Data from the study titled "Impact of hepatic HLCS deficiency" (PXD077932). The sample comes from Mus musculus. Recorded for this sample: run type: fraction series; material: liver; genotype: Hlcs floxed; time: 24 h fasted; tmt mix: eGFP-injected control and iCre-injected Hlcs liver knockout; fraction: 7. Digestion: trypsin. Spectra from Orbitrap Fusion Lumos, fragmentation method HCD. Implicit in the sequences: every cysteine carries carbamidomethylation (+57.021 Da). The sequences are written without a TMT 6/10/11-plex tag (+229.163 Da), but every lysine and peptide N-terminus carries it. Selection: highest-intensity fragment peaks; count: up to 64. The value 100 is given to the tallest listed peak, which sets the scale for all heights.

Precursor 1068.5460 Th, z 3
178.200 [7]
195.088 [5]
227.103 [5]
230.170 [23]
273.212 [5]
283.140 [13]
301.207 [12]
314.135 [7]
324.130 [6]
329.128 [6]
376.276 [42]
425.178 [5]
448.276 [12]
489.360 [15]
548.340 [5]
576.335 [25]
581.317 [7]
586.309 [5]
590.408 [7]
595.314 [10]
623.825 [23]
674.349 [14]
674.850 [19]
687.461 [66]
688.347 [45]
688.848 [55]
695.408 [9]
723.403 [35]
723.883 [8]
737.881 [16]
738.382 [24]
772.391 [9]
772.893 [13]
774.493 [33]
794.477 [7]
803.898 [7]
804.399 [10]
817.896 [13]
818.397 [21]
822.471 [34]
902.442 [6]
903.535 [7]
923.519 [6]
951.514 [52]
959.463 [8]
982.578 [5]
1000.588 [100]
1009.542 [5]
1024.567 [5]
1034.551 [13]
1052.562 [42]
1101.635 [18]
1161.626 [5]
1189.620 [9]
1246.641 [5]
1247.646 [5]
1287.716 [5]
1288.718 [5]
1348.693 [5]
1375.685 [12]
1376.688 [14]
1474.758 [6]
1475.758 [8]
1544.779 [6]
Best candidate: AFQFVETHGEVCPANWTPESPTIK
Estimated confidence: very high, 99%
Modified residues: only the fixed ones
Formula: C140[13C]8H221N33[15N]2O42S
Calculated monoisotopic mass: 3202.6163 Da
Precursor mass error: -0.0 ppm
Matched intensity: 88%
Bond coverage: 21 of 23
Observed mass: 3202.616 Da
Order not shown by the fragments: P13-N15
Ions assigned:
195.088  int(HG)
227.103  int(PE)
230.170  cleaved tag
273.212  a1
283.140  int(PAN)
301.207  b1
314.135  int(PES)
324.130  int(HGE)
329.128  int(CPA)
376.276  y1
425.178  int(ETHG)
448.276  b2
489.360  y2
548.340  a3
576.335  b3
586.309  b8-H2O++
590.408  y3
595.314  b8++
623.825  b9++
687.461  y4
688.347  b10++
688.848  b10++ M+1
695.408  a4
723.403  b4
737.881  b11++
738.382  b11++ M+1
774.493  y5
794.477  a5
817.896  b12++
818.397  b12++ M+1
822.471  b5
903.535  y6
923.519  a6
951.514  b6
982.578  y7-H2O
1000.588  y7
1024.567  a7
1034.551  b7-H2O
1052.562  b7
1101.635  y8
1161.626  a8
1189.620  b8
1246.641  b9
1247.646  b9 M+1
1287.716  y9
1288.718  y9 M+1
1375.685  b10
1376.688  b10 M+1
1474.758  b11
1475.758  b11 M+1